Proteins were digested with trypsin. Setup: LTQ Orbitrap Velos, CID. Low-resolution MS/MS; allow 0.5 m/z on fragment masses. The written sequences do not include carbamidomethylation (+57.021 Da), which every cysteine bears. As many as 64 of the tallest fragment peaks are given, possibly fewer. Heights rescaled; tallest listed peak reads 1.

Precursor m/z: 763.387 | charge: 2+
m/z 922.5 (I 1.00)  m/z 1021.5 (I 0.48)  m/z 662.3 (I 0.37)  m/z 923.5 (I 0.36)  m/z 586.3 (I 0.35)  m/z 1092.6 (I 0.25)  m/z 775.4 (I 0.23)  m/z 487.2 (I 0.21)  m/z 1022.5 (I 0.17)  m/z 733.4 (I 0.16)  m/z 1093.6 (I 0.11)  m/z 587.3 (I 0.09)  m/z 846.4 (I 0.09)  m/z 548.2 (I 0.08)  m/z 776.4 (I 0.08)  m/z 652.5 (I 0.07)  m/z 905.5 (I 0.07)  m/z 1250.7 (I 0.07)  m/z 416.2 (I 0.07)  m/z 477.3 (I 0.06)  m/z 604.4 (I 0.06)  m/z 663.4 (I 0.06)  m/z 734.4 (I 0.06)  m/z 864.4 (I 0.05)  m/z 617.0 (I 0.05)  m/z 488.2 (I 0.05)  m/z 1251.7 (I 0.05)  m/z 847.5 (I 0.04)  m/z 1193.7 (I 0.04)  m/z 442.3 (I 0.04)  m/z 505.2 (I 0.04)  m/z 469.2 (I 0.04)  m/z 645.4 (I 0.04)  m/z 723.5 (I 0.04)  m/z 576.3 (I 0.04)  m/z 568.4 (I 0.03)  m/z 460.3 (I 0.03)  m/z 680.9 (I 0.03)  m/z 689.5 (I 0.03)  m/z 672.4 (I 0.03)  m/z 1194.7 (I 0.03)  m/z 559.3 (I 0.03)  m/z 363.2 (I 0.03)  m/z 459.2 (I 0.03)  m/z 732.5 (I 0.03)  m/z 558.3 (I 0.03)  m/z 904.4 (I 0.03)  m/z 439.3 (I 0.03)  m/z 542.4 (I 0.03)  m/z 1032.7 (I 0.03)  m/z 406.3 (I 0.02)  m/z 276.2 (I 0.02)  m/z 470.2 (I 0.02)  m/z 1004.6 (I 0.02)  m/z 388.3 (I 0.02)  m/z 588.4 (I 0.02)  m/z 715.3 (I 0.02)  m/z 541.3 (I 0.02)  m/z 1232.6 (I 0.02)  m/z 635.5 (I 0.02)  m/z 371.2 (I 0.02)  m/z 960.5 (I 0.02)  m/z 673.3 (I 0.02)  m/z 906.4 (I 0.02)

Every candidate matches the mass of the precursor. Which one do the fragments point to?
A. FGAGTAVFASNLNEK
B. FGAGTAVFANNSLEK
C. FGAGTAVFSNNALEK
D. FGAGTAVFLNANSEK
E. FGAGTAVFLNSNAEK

D

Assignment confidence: 99%
Fragment assignments: 922.5 is y8, 1021.5 is y9, 662.3 is y6, 923.5 is y8 isotope, 586.3 is b7-H2O, 1092.6 is y10, 775.4 is y7, 487.2 is b6-H2O, 1022.5 is y9 isotope, 733.4 is b8-H2O, 1093.6 is y10 isotope, 587.3 is b7-H2O isotope, 846.4 is b9-H2O, 548.2 is y5, 776.4 is y7 isotope, 905.5 is y8-NH3, 416.2 is b5-H2O, 604.4 is b7, 663.4 is y6 isotope, 734.4 is b8-H2O isotope, 864.4 is b9, 847.5 is b9-H2O isotope, 1193.7 is y11, 505.2 is b6, 645.4 is y6-NH3, 576.3 is a7, 460.3 is y4-NH3, 1194.7 is y11 isotope, 363.2 is y3, 459.2 is y4-H2O, 904.4 is y8-H2O, 1004.6 is y9-NH3, 388.3 is y7++, 960.5 is b10-H2O, 906.4 is y8-NH3 isotope